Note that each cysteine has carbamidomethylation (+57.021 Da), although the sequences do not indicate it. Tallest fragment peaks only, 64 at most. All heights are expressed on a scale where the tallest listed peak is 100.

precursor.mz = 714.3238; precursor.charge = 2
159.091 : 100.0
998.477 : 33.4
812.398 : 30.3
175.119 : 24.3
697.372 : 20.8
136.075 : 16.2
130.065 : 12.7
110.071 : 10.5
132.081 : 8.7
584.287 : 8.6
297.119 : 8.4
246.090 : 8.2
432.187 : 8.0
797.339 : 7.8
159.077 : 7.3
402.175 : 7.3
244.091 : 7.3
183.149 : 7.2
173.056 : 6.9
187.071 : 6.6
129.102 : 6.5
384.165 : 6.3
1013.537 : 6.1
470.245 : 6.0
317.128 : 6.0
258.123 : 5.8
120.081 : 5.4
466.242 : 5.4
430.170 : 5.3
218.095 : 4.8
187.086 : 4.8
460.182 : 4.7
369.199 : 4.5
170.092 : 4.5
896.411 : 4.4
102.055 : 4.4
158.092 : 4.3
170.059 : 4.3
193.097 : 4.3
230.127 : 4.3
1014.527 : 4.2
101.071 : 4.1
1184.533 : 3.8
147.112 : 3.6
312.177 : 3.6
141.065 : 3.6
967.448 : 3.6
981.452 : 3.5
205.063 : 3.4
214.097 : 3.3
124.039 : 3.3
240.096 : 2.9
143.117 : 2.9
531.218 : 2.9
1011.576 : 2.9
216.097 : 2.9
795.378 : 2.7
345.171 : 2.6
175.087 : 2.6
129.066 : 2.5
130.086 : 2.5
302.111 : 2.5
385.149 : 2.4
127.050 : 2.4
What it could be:
1) GDAWWDLNTGHR, 0.99
PTMs: none
Theoretical neutral mass: 1426.6378 Da
Precursor mass error: -3.3 ppm
Share of listed intensity explained: 60%
Source protein: Glycoside hydrolase, family 31 (L490_3987, A0ABR4RAW1)
Position in protein: 556-567
Taxon: Bordetella bronchiseptica
Observed mass: 1426.633 Da
Fragment ions:
159.091 : 100.0 Imm-W
998.477 : 33.4 y8
812.398 : 30.3 y7
175.119 : 24.3 y1
697.372 : 20.8 y6
136.075 : 16.2 unknown
130.065 : 12.7 unknown
110.071 : 10.5 Imm-H
132.081 : 8.7 unknown
584.287 : 8.6 y5
297.119 : 8.4 unknown
246.090 : 8.2 unknown
432.187 : 8.0 unknown
797.339 : 7.8 unknown
159.077 : 7.3 int. TG
402.175 : 7.3 a4
244.091 : 7.3 b3
183.149 : 7.2 unknown
173.056 : 6.9 b2
187.071 : 6.6 int. DA
129.102 : 6.5 unknown
384.165 : 6.3 unknown
1013.537 : 6.1 unknown
470.245 : 6.0 y4
317.128 : 6.0 unknown
258.123 : 5.8 int. AW
120.081 : 5.4 unknown
466.242 : 5.4 unknown
430.170 : 5.3 b4
218.095 : 4.8 unknown
187.086 : 4.8 unknown
460.182 : 4.7 unknown
369.199 : 4.5 y3
170.092 : 4.5 unknown
896.411 : 4.4 unknown
102.055 : 4.4 unknown
158.092 : 4.3 y1-NH3
170.059 : 4.3 unknown
193.097 : 4.3 unknown
230.127 : 4.3 int. AW-CO
1014.527 : 4.2 unknown
101.071 : 4.1 unknown
1184.533 : 3.8 unknown
147.112 : 3.6 unknown
312.177 : 3.6 y2
141.065 : 3.6 int. TG-H2O
967.448 : 3.6 unknown
981.452 : 3.5 y8-NH3
205.063 : 3.4 unknown
214.097 : 3.3 unknown
124.039 : 3.3 unknown
240.096 : 2.9 unknown
143.117 : 2.9 unknown
531.218 : 2.9 unknown
1011.576 : 2.9 unknown
216.097 : 2.9 a3
795.378 : 2.7 y7-NH3
345.171 : 2.6 unknown
175.087 : 2.6 unknown
129.066 : 2.5 unknown
130.086 : 2.5 unknown
302.111 : 2.5 int. WD
385.149 : 2.4 unknown
127.050 : 2.4 unknown

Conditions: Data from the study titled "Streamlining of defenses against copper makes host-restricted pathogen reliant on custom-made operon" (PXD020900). The sample comes from Bordetella bronchiseptica. Proteins were cut into peptides with trypsin. The peptides were measured on Q Exactive.